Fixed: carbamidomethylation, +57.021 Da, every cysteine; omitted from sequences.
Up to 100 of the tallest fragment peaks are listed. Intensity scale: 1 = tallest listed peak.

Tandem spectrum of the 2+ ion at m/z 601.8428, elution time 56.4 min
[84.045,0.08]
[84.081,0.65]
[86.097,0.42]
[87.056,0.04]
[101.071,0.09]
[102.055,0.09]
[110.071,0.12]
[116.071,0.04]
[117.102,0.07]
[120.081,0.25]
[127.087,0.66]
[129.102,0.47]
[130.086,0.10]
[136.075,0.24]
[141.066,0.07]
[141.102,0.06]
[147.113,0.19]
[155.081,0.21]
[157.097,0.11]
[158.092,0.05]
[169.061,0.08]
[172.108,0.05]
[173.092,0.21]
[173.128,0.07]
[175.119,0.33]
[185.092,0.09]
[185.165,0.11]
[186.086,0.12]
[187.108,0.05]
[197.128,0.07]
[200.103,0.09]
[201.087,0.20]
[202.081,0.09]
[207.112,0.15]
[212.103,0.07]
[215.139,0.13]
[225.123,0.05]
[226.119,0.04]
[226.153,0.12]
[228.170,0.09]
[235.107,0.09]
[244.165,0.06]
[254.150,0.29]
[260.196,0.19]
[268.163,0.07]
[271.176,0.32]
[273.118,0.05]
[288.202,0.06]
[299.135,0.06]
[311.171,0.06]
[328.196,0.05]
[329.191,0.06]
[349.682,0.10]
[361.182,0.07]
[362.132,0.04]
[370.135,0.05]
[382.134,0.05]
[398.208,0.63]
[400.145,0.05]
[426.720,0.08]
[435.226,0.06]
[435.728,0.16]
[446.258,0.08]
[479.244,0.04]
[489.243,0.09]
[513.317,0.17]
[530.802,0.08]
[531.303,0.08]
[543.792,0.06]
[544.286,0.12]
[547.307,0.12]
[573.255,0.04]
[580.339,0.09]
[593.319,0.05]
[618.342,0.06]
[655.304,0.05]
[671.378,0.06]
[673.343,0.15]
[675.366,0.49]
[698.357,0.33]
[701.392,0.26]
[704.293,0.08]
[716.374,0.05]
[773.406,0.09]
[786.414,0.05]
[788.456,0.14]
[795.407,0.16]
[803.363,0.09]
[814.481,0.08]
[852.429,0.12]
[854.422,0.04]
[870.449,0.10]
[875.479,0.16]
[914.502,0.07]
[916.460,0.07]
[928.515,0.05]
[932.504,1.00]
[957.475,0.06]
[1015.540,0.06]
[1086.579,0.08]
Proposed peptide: (+43.01)-VKGSLGATGEIK
Certainty: very high
Theoretical neutral mass: 1201.6667 Da | Cleavages seen: 10 of 11 | Protein's organism: Homo sapiens | Neutral mass: 1201.671 Da | Order not fixed by the main ion series: G9-E10
Annotated peaks:
84.045: imm E-H2O
84.081: imm K-NH3
86.097: imm L/I
102.055: imm E
129.102: y1-H2O
130.086: y1-NH3
147.113: y1
254.150: b2-NH3
260.196: y2
271.176: b2
311.171: b3-NH3
328.196: b3
446.258: y4
530.802: y11++
531.303: y11++ isotope
547.307: y5
593.319: parent-NH3++
618.342: y6
675.366: y7
788.456: y8
875.479: y9
932.504: y10

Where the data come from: Species sampled: Homo sapiens. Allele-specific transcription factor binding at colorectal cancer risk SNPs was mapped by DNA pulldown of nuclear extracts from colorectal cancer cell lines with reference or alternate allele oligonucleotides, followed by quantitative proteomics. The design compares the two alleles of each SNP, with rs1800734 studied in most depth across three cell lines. Nuclear extracts pulled down with allele-specific DNA baits, dimethyl labelled or label-free, digested; nanoLC-MS/MS on Q Exactive. Nuclear proteome by FASP and strong anion exchange fractionation, 4 h gradient. Experimental condition: strain: LoVo. Enzyme used for proteolysis: trypsin. These are HCD spectra.